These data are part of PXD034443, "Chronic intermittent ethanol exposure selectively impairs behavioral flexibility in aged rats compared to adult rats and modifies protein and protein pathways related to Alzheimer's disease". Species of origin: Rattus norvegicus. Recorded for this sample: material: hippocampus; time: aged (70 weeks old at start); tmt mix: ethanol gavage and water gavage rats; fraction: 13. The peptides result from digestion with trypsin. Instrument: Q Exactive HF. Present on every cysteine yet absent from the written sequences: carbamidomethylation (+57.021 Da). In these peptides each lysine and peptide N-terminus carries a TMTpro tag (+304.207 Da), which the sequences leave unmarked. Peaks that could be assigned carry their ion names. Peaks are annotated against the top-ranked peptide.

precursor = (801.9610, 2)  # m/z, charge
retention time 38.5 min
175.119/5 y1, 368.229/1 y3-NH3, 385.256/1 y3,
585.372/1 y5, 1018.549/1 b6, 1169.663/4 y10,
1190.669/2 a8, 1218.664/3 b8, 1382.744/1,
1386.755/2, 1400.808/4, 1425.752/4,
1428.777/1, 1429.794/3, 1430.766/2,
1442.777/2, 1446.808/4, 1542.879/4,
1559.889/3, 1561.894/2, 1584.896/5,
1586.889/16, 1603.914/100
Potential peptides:
- EGIREETVPLR (90%)
Calculated mass: 1601.9062 Da
Precursor mass error: +0.8 ppm
Bonds covered: 4 of 10
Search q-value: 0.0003
Protein's organism: Rattus norvegicus
Observed mass: 1601.907 Da
Order not shown by the fragments: G2-E6, T7-V8, P9-L10